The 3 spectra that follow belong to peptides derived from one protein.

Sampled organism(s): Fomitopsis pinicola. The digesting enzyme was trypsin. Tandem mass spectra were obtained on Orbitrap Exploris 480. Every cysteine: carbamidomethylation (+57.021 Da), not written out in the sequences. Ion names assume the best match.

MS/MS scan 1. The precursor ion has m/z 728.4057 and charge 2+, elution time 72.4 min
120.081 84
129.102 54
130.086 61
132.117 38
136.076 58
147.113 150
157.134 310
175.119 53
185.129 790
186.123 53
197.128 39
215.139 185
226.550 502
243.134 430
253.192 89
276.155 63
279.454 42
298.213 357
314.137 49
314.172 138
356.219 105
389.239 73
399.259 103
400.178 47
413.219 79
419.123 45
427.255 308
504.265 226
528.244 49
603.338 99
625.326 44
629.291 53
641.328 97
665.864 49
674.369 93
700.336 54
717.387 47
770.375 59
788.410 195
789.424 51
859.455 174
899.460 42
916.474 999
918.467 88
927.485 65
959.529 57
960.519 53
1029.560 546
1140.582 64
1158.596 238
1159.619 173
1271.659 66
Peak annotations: [(147.113, "y1"), (276.155, "y2"), (389.239, "y3"), (504.265, "y4"), (603.338, "y5"), (674.369, "y6"), (788.410, "y7"), (859.455, "y8"), (916.474, "y9"), (1029.560, "y10"), (1158.596, "y11"), (185.129, "b2"), (298.213, "b3"), (427.255, "b4"), (129.102, "y1-H2O"), (130.086, "y1-NH3"), (899.460, "y9-NH3"), (1140.582, "y11-H2O"), (157.134, "a2"), (399.259, "a4"), (215.139, "int(LE-CO)"), (243.134, "int(LE)"), (314.172, "int(ALE)"), (356.219, "int(LEI)")]
Possible identities:
* LALEIGANAVDLEK 0.99

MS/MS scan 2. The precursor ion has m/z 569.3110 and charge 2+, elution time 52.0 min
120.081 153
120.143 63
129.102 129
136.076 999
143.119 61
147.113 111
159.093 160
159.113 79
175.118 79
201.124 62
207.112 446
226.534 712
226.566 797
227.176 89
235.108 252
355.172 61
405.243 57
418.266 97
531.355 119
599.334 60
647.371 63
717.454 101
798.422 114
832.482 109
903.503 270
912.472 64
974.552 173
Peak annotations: [(147.113, "y1"), (418.266, "y4"), (531.355, "y5"), (717.454, "y7"), (832.482, "y8"), (903.503, "y9"), (974.552, "y10"), (235.108, "b2"), (129.102, "y1-H2O"), (207.112, "a2"), (136.076, "immonium Y")]
Possible identities:
* YAADSVIGTLK 0.99

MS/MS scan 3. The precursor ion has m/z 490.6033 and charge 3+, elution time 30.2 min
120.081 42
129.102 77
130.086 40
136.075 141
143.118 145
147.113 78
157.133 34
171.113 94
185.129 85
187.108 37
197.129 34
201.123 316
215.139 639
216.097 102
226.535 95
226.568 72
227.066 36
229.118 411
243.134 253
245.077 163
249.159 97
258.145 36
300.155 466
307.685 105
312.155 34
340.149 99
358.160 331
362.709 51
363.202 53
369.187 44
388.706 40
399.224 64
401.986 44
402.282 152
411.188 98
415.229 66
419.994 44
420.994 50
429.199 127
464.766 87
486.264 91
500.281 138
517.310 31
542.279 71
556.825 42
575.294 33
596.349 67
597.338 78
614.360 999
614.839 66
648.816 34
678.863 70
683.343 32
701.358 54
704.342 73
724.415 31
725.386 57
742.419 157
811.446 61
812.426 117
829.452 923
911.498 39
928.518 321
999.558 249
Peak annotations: [(147.113, "y1"), (402.282, "y3"), (517.310, "y4"), (614.360, "y5"), (307.685, "y5++"), (742.419, "y6"), (829.452, "y7"), (415.229, "y7++"), (928.518, "y8"), (464.766, "y8++"), (999.558, "y9"), (500.281, "y9++"), (556.825, "y10++"), (678.863, "y12++"), (243.134, "b2"), (358.160, "b3"), (542.279, "b5"), (129.102, "y1-H2O"), (130.086, "y1-NH3"), (596.349, "y5-H2O"), (597.338, "y5-NH3"), (724.415, "y6-H2O"), (725.386, "y6-NH3"), (362.709, "y6-H2O++"), (363.202, "y6-NH3++"), (811.446, "y7-H2O"), (812.426, "y7-NH3"), (911.498, "y8-NH3"), (340.149, "b3-H2O"), (215.139, "a2"), (143.118, "int(AV-CO)"), (157.133, "int(LA-CO)"), (171.113, "int(AV)"), (185.129, "int(LA)"), (187.108, "int(VS)"), (201.123, "int(DL-CO)"), (216.097, "int(SQ)"), (227.066, "int(ED-H2O)"), (229.118, "int(DL)"), (245.077, "int(ED)"), (258.145, "int(AVS)"), (300.155, "int(DLA)"), (369.187, "int(PDR)"), (399.224, "int(DLAV)"), (429.199, "int(EDLA)")]
Possible identities:
* LEDLAVSQPDRVK 0.99

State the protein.
fumarate reductase (NADH) (FOMPIDRAFT_1025451, S8FCR1, Fomitopsis schrenkii).

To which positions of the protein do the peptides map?
LEDLAVSQPDRVK (140-152), LALEIGANAVDLEK (229-242), YAADSVIGTLK (570-580).

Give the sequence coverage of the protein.
Sequence coverage: 38/581 residues, 7%.